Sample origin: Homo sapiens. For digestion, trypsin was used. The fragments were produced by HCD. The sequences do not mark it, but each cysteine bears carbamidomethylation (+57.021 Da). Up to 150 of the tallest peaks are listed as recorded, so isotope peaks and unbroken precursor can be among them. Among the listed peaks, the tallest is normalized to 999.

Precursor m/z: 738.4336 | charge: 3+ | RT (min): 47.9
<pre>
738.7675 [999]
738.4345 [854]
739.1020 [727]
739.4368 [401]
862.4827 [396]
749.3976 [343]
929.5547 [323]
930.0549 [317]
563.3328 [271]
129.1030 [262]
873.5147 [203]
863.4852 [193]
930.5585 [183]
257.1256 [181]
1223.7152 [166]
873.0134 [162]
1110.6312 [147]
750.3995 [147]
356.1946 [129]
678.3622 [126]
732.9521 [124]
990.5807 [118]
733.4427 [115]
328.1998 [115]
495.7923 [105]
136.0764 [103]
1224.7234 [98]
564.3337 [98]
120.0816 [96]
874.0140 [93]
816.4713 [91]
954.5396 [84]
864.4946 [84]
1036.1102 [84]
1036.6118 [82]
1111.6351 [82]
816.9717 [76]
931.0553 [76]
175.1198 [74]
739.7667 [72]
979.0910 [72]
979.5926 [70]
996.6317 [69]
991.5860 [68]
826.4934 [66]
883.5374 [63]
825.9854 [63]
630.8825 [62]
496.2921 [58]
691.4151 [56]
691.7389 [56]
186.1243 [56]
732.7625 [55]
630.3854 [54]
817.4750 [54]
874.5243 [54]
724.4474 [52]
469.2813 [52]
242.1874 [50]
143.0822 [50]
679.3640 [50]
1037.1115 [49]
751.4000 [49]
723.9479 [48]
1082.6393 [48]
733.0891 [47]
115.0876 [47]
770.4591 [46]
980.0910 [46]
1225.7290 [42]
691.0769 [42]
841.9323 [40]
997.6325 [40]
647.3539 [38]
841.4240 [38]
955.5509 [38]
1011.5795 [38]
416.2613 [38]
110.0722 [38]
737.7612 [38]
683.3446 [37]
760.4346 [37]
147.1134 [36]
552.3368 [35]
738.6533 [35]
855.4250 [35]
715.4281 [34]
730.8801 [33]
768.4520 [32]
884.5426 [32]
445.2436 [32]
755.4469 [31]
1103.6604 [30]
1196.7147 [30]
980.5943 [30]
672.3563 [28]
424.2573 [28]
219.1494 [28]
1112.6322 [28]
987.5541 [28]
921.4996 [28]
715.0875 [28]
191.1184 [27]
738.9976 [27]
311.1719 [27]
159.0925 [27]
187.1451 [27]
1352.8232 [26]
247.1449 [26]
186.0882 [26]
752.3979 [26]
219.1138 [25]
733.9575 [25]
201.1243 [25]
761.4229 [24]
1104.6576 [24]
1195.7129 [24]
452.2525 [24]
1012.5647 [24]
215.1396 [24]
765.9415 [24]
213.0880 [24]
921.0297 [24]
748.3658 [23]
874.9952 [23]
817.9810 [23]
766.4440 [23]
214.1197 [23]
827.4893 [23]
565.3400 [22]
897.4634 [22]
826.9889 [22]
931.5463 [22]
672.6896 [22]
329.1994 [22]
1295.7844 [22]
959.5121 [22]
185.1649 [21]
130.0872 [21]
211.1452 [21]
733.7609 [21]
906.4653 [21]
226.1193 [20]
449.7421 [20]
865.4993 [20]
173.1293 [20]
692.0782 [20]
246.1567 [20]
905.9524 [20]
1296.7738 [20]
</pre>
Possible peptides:
* AANVLITRDGVLKLADFGLAR 0.99
Error: +4.4 ppm
Species: Homo sapiens
Precursor neutral mass: 2212.279 Da
Order not shown by the fragments: R8-D9, G10-V11, G18-L19
Annotation: a2 = 115.0876; imm. F = 120.0816; b2 = 143.0822; y1 = 175.1198; int AN = 186.0882; int NV-CO = 186.1243; int IT-CO = 187.1451; int NV = 214.1197; int IT = 215.1396; int LK = 242.1874; y2 = 246.1567; b3 = 257.1256; a4 = 328.1998; b4 = 356.1946; y4 = 416.2613; b5-NH3 = 452.2525; b5 = 469.2813; y9 2+ = 495.7923; y9 2+ M+1 = 496.2921; y10 2+ = 552.3368; y5 = 563.3328; y5 M+1 = 564.3337; y5 M+2 = 565.3400; y12 2+ = 630.3854; y12 2+ M+1 = 630.8825; y6 = 678.3622; y6 M+1 = 679.3640; y19 3+ = 691.0769; y19 3+ M+1 = 691.4151; b14-H2O 2+ = 723.9479; b14-NH3 2+ = 724.4474; parent-NH3 3+ = 732.7625; b14 2+ = 732.9521; parent 3+ = 738.4345; parent 3+ M+1 = 738.7675; parent 3+ M+2 = 739.1020; parent 3+ M+3 = 739.4368; y7 = 749.3976; y7 M+1 = 750.3995; y7 M+2 = 751.4000; y7 M+3 = 752.3979; y14 2+ = 765.9415; y14 2+ M+1 = 766.4440; y15 2+ = 816.4713; y15 2+ M+1 = 816.9717; y15 2+ M+2 = 817.4750; y15 2+ M+3 = 817.9810; b16 2+ = 825.9854; b16 2+ M+1 = 826.4934; b16 2+ M+2 = 826.9889; b16 2+ M+3 = 827.4893; y8 = 862.4827; y8 M+1 = 863.4852; y8 M+2 = 864.4946; y8 M+3 = 865.4993; y16 2+ = 873.0134; y16 2+ M+1 = 873.5147; y16 2+ M+2 = 874.0140; y17-NH3 2+ = 921.0297; y17 2+ = 929.5547; y17 2+ M+1 = 930.0549; y17 2+ M+2 = 930.5585; y17 2+ M+3 = 931.0553; b9 = 954.5396; b9 M+1 = 955.5509; y18 2+ = 979.0910; y18 2+ M+1 = 979.5926; y18 2+ M+2 = 980.0910; y18 2+ M+3 = 980.5943; y9 = 990.5807; y9 M+1 = 991.5860; b20-NH3 2+ = 1011.5795; y19 2+ = 1036.1102; y19 2+ M+1 = 1036.6118; y19 2+ M+2 = 1037.1115; a11 = 1082.6393; y10 = 1103.6604; y10 M+1 = 1104.6576; b11 = 1110.6312; b11 M+1 = 1111.6351; b11 M+2 = 1112.6322; b12 = 1223.7152; b12 M+1 = 1224.7234; b12 M+2 = 1225.7290